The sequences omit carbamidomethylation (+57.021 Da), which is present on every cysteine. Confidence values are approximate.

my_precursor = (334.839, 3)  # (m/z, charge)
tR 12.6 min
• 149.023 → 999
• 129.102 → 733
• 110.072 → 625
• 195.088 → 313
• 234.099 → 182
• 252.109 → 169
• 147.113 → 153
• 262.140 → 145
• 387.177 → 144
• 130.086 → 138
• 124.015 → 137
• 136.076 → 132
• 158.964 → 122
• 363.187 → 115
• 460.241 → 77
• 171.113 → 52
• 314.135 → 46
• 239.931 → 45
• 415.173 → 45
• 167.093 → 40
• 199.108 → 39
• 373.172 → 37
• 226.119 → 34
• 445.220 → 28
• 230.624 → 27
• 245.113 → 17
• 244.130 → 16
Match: HGGYKPTDK - firm
Modifications: none; Theoretical neutral mass: 1001.4930 Da; Intensity explained: 70%; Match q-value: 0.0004; Protein: Creatine kinase M-type (Ckm, P07310); Protein positions: 97-105; Protein's organism: Mus musculus; Neutral mass: 1001.495 Da; Stretches of unproven order: H1-G2
Marked peaks: imm. H at 110.072, y1-H2O at 129.102, y1-NH3 at 130.086, imm. Y at 136.076, y1 at 147.113, a2 at 167.093, int(PT-CO) at 171.113, b2 at 195.088, int(PT) at 199.108, y4++ at 230.624, b3-H2O at 234.099, y2-H2O at 244.130, y2-NH3 at 245.113, b3 at 252.109, y2 at 262.140, int(PTD) at 314.135, y3 at 363.187, a4 at 387.177, b4 at 415.173, y4 at 460.241

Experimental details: organism=Mus musculus. Digest: trypsin. Mass spectrometer used: Q Exactive.